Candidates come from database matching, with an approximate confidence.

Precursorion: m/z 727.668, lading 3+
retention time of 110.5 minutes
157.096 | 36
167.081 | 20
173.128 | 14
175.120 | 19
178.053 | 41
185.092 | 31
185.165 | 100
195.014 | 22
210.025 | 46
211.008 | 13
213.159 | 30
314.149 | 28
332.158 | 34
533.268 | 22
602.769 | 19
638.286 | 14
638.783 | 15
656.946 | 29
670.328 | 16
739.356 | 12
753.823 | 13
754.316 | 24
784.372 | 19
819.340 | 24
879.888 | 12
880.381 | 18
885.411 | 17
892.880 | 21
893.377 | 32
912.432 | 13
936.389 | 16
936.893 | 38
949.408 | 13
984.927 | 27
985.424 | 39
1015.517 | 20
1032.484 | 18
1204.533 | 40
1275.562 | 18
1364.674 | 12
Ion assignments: 157.096 -> internal PS-CO, 167.081 -> internal PS-H2O, 185.092 -> internal PS, 185.165 -> a2, 213.159 -> b2, 314.149 -> internal PSF-H2O, 332.158 -> internal PSF, 533.268 -> y6, 602.769 -> y12(2+), 638.286 -> y13(2+), 638.783 -> y13(2+) M+1, 656.946 -> y19(3+), 670.328 -> y7, 753.823 -> y15(2+), 784.372 -> y8, 819.340 -> y16(2+), 885.411 -> y9, 892.880 -> y17(2+), 893.377 -> y17(2+) M+1, 936.389 -> y18(2+), 984.927 -> y19(2+), 985.424 -> y19(2+) M+1, 1032.484 -> y10, 1204.533 -> y12, 1275.562 -> y13
Putative peptide: VIPSFMCQAGDFTNHNGTGGK (prob. 99%)
Modifications: none
Molecular formula: C93H141N27O30S2
Theoretical neutral mass: 2179.9779 Da
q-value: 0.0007
Precursor neutral mass: 2179.982 Da
Order not shown by the fragments: V1-I2, C7-Q8, G10-D11, N16-K21

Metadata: Organisms in this study: Homo sapiens and Mus musculus. Digestion of the proteins employed trypsin. Measured on Q Exactive.